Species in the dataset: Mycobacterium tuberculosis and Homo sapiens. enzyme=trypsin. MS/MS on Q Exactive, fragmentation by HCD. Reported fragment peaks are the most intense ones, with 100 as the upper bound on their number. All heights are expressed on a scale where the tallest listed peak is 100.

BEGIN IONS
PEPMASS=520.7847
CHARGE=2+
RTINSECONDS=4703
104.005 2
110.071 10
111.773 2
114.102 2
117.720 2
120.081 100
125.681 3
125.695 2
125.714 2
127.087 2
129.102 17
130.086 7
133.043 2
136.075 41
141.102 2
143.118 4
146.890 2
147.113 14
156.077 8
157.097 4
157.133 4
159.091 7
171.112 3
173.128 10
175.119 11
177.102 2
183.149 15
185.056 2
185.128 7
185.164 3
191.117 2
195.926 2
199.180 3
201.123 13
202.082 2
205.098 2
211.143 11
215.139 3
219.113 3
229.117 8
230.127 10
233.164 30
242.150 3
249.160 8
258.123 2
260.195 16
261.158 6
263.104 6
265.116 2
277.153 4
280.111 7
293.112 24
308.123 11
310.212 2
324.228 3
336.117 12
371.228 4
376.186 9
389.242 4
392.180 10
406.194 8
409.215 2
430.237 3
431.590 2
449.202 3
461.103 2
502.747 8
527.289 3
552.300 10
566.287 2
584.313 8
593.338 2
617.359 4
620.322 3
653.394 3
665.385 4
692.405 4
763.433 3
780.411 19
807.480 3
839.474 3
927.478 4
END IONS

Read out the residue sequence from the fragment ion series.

Charge 2+ and m/z 520.7847 put the neutral mass of the precursor at 1039.555 Da.

y series, C-terminal end first, starting from the mass of water plus a proton (19.018):
y1 147.113: +128.095 = K
y2 260.195: +113.082 = L/I
y3 389.242: +129.047 = E
y4 552.300: +163.058 = Y
y5 665.385: +113.085 = L/I
y6 780.411: +115.026 = D
y7 927.478: +147.067 = F
How far from the last y ion to MH+? 113.08 = L/I

b series, read from the N-terminus, starting from a proton (1.007):
b2 261.158: +260.151 = a gap that fits F + L/I (order open)
b3 376.186: +115.028 = D

The peptide assignment is LFDIYEIK, for which the calculated mass is 1039.559 Da. The mass differences alone cannot distinguish L from I.

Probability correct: 0.99
Explained peaks: y(1) 147.113, y(2) 260.195, y(3) 389.242, y(4) 552.300, y(5) 665.385, y(6) 780.411, y(7) 927.478, b(2) 261.158, b(3) 376.186, y(1)-H2O 129.102, y(1)-NH3 130.086, y(3)-H2O 371.228, a(2) 233.164, DI-CO internal 201.123, DI internal 229.117, IY-CO internal 249.160, FD internal 263.104, YE-CO internal 265.116, IY internal 277.153, YE internal 293.112, DIY internal 392.180, IYE internal 406.194, imm(F) 120.081, imm(Y) 136.075